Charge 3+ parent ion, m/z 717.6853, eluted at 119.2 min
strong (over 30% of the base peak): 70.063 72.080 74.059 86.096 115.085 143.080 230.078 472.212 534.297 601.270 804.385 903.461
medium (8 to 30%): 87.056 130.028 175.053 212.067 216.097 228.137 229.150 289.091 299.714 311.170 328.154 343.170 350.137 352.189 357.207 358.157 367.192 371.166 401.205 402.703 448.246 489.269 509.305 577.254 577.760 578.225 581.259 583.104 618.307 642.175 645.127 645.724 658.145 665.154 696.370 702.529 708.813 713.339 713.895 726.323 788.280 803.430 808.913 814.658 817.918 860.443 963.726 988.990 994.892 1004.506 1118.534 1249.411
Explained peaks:
mz,ion
74.059,y1(2+) +K
489.269,y4 +DNL
618.307,y5 +E
804.385,y6 +W
402.703,y6(2+)
903.461,y7 +V
1004.506,y8 +T
1118.534,y9 +N
143.080,b1 +(+43.01)-V
371.166,b3 +NN
472.212,b4 +T
357.207,y3-NH3
601.270,b5-H2O
115.085,a1
343.170,a3
216.097,int(NT)
230.078,int(DN)
72.080,imm. V
86.096,imm. L/I
87.056,imm. N
ID: (+43.01)-VNNTFDSVLNTVWEDNLK
Certainty: 90%
Modified residues: carbamylation on the N-terminus; Chemical formula: C94H143N25O33; Calculated monoisotopic mass: 2150.0280 Da; Share of listed intensity explained: 49%; Bonds covered: 10 of 17; Source protein: A-type ATP synthase subunit E (atpE, I3R1C8); Species: Haloferax mediterranei; Measured neutral mass: 2150.034 Da; Stretches of unproven order: F5-L9, D15-L17

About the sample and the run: This sample is of Haloferax mediterranei ATCC 33500 origin. Experimental condition: strain: R-4 (ATCC 33500); material: membrane fraction (detergent micelles); genotype: wild type; treatment: anaerobic with 50 mM nitrate (denitrifying); time: 6 days anaerobic incubation; medium: 20% salt water with 0.5% yeast extract; extract: Triton X-100 solubilised membrane proteins; method: reversed-phase peptide LC, positive ESI QTOF, Auto MS/MS. The sample was digested using trypsin. Precursor fragmentation: CID.